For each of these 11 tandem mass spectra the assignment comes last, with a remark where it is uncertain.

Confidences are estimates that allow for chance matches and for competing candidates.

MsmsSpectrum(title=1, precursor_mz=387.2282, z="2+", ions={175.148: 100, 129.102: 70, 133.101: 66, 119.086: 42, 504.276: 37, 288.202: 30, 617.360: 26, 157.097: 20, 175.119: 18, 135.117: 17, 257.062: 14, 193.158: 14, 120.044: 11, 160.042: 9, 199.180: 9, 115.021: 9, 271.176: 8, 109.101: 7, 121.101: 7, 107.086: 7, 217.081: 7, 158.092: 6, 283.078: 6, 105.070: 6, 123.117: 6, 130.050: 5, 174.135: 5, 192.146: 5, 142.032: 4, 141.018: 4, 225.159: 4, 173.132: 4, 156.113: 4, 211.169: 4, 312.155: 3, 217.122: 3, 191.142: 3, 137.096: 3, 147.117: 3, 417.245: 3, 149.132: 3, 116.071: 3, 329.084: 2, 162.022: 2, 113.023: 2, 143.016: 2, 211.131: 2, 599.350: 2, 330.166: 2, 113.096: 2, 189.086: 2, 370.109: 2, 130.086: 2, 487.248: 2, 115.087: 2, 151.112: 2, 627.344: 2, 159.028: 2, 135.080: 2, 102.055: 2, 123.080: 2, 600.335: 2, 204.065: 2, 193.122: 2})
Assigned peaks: [(129.102, "a1"), (130.086, "y1-17"), (157.097, "b1"), (487.248, "y5-17"), (504.276, "y5"), (599.350, "y6-18"), (600.335, "y6-17"), (617.360, "y6"), (627.344, "b6")]
Leading candidate: [Carbamyl]-IIGSNVK
Chance of being right: 65%

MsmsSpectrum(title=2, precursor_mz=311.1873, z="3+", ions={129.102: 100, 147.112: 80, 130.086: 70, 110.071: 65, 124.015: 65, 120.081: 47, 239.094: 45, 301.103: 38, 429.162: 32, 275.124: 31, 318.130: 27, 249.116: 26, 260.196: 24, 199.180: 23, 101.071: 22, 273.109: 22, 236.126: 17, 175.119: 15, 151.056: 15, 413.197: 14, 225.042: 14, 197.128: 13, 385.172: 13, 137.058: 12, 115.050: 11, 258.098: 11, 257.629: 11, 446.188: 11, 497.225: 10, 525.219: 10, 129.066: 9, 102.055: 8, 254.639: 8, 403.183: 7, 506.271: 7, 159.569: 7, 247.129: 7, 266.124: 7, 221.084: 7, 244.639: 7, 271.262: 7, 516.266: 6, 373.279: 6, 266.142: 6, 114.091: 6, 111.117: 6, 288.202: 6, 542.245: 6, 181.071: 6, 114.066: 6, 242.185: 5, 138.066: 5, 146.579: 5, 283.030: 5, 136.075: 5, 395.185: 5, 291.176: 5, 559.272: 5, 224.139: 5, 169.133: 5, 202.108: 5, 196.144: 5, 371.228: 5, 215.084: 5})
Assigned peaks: [(101.071, "Q immonium"), (110.071, "H immonium"), (129.102, "y1-18"), (130.086, "y1-17"), (147.112, "y1"), (159.569, "b2(2+)"), (181.071, "b1"), (215.084, "b3-17(2+)"), (242.185, "y2-18"), (260.196, "y2"), (318.130, "b2"), (373.279, "y3"), (429.162, "b3-17"), (446.188, "b3"), (542.245, "b4-17"), (559.272, "b4")]
Leading candidate: [Carbamyl]-HHQIIIK
Chance of being right: 75%

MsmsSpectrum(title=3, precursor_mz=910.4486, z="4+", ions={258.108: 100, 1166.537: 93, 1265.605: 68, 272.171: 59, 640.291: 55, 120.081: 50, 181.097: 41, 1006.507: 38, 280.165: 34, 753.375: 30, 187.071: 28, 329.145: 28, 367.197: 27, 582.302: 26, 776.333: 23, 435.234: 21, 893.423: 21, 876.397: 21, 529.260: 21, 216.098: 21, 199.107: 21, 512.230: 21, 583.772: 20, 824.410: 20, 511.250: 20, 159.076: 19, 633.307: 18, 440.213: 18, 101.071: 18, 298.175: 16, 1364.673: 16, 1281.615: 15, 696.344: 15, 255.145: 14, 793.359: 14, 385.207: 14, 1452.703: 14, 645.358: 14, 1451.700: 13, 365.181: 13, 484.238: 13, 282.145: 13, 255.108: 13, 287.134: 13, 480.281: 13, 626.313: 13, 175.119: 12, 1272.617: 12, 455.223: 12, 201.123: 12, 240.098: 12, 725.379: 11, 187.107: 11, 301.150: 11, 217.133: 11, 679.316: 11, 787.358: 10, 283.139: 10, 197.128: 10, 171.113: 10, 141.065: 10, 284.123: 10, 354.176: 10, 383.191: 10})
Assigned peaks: no assignments
Leading candidate: unassigned

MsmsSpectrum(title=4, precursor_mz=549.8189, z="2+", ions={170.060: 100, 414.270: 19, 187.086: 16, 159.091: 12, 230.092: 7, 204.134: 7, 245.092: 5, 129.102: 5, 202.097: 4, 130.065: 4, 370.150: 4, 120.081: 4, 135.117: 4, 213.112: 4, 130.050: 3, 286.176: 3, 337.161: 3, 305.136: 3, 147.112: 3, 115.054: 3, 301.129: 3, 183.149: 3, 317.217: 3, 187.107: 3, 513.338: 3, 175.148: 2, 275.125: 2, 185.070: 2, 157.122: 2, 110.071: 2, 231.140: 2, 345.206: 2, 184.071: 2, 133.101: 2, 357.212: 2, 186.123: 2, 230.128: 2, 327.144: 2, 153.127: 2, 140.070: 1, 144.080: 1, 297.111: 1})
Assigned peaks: [(129.102, "y1-18"), (147.112, "y1"), (159.091, "W immonium"), (186.123, "y2-18"), (187.107, "y2-17"), (204.134, "y2"), (317.217, "y3"), (414.270, "y4"), (513.338, "y5")]
Leading candidate: WEAVVVPLGK selected as M+1
Chance of being right: 90%

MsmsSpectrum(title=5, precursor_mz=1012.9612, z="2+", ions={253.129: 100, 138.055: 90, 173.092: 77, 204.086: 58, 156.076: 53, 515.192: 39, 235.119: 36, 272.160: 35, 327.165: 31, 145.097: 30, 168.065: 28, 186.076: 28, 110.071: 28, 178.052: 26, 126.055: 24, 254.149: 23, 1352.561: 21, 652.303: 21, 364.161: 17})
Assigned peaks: [(110.071, "H immonium"), (145.097, "a2"), (156.076, "y1"), (173.092, "b2"), (235.119, "y2-18"), (253.129, "y2"), (254.149, "b3-18"), (272.160, "b3"), (327.165, "int. AGTP"), (364.161, "y3-18"), (515.192, "int. PC[Carbamidomethyl]QE"), (652.303, "y6"), (1352.561, "y11")]
Leading candidate: TAVTAAGTPC[Carbamidomethyl]QEWAAQEPH
Chance of being right: 90%

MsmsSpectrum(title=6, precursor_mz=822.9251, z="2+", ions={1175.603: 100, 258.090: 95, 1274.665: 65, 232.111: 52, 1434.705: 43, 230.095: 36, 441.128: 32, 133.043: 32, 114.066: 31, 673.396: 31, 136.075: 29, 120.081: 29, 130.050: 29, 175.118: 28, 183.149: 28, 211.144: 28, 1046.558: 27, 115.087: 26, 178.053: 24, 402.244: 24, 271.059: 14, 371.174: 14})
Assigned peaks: [(133.043, "C(cam) immonium"), (136.075, "Y immonium"), (175.118, "y1"), (183.149, "a2"), (211.144, "b2"), (230.095, "int. PC[Carbamidomethyl]-28"), (258.090, "int. PC[Carbamidomethyl]"), (371.174, "b3"), (402.244, "y3"), (673.396, "y6"), (1046.558, "y9"), (1175.603, "y10"), (1274.665, "y11"), (1434.705, "y12")]
Leading candidate: LPC[Carbamidomethyl]VED[Dehydrated]YLSAILNR
Chance of being right: 85%

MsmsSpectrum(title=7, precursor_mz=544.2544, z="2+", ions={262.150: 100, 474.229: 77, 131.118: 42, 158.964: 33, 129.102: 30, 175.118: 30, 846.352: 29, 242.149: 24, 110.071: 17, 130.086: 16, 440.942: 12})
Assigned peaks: [(175.118, "y1"), (242.149, "b2"), (262.150, "y2"), (474.229, "y4"), (846.352, "y7")]
Leading candidate: IQEQDPDSR
Chance of being right: 99%

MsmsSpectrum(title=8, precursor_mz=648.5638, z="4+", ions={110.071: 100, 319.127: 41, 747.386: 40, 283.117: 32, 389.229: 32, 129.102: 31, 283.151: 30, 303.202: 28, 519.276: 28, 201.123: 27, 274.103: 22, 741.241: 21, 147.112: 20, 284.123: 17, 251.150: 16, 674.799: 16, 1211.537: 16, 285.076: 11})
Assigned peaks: [(110.071, "H immonium"), (129.102, "y1-18"), (147.112, "y1"), (201.123, "int. LS"), (251.150, "int. LH"), (274.103, "int. TDG"), (284.123, "int. PAD"), (303.202, "y3"), (519.276, "y5"), (674.799, "b12(2+)"), (741.241, "b7"), (747.386, "y7"), (1211.537, "b11")]
Leading candidate: GDDHSNDLMLLHLSQPADITDGVK
Chance of being right: 90%

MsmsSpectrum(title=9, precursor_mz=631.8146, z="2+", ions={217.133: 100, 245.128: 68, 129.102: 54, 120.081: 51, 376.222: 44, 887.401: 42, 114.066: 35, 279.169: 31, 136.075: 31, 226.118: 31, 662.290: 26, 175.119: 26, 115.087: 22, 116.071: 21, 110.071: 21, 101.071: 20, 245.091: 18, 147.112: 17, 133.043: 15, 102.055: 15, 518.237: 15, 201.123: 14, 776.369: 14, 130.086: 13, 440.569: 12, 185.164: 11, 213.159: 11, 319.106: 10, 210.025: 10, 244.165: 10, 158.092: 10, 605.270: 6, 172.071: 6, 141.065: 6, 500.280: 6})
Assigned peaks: [(101.071, "Q immonium"), (120.081, "F immonium"), (133.043, "C(cam) immonium"), (279.169, "y2"), (319.106, "int. SC[Carbamidomethyl]A"), (376.222, "y3"), (518.237, "b5"), (605.270, "b6"), (662.290, "b7"), (887.401, "b9")]
Leading candidate: KSC[Carbamidomethyl]AASGPQPFL
Chance of being right: 90%

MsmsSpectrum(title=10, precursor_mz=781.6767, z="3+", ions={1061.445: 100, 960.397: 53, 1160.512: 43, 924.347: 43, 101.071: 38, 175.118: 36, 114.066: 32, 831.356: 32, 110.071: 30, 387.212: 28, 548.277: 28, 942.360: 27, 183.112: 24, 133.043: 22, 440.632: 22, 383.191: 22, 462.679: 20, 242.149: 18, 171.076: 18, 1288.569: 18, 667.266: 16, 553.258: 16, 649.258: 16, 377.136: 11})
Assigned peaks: [(101.071, "Q immonium"), (110.071, "H immonium"), (133.043, "a1"), (175.118, "y1"), (242.149, "int. IQ"), (377.136, "b3-18"), (462.679, "b8-18(2+)"), (548.277, "y5"), (831.356, "y8"), (924.347, "b8-18"), (942.360, "b8"), (960.397, "y9"), (1061.445, "y10"), (1160.512, "y11"), (1288.569, "y12")]
Leading candidate: C[Carbamidomethyl]PHTEDTTIQVTEN[Ammonia-loss]GESSQAR
Chance of being right: 35%

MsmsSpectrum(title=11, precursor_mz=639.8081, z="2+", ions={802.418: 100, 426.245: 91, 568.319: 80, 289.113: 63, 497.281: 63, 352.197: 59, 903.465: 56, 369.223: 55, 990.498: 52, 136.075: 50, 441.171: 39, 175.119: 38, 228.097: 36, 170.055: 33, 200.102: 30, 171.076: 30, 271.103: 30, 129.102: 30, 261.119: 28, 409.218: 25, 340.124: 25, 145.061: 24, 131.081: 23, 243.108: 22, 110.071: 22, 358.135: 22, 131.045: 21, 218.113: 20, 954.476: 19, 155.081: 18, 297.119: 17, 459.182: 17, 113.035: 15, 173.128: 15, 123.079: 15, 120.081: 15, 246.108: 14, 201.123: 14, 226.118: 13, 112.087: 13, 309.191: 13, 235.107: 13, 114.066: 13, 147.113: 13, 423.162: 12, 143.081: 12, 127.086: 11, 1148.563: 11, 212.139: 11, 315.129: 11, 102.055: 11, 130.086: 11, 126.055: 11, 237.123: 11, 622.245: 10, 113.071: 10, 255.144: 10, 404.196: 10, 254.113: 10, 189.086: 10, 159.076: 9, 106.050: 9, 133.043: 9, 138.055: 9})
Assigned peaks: [(112.087, "R-17 immonium"), (127.086, "int. GP-28"), (131.045, "b1"), (131.081, "int. GT-28"), (136.075, "Y immonium"), (143.081, "int. AA"), (155.081, "int. GP"), (159.076, "int. GT"), (170.055, "b2-18"), (171.076, "int. TS-18"), (175.119, "y1"), (189.086, "int. TS"), (200.102, "int. AAG"), (226.118, "int. AGP"), (228.097, "int. GTS-18"), (235.107, "int. YA"), (246.108, "int. GTS"), (255.144, "y2-17"), (261.119, "a3"), (271.103, "b3-18"), (289.113, "b3"), (352.197, "y3-17"), (358.135, "b4-18"), (369.223, "y3"), (409.218, "y4-17"), (426.245, "y4"), (459.182, "b5-18"), (497.281, "y5"), (568.319, "y6"), (622.245, "b6-18"), (802.418, "y8"), (903.465, "y9"), (990.498, "y10"), (1148.563, "y12")]
Leading candidate: [Carbamyl]-SGTSTYAAAGPPR
Chance of being right: 90%

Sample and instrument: The sample was sourced from Rattus norvegicus. Scent marks, urine or clitoral gland extracts diluted in 25 mM ammonium bicarbonate, in-solution trypsin digestion; nanoLC C18 (50 cm) 3-40% acetonitrile gradient, Q Exactive or Q Exactive HF, DDA top-10 HCD, label-free quantification. enzyme=trypsin.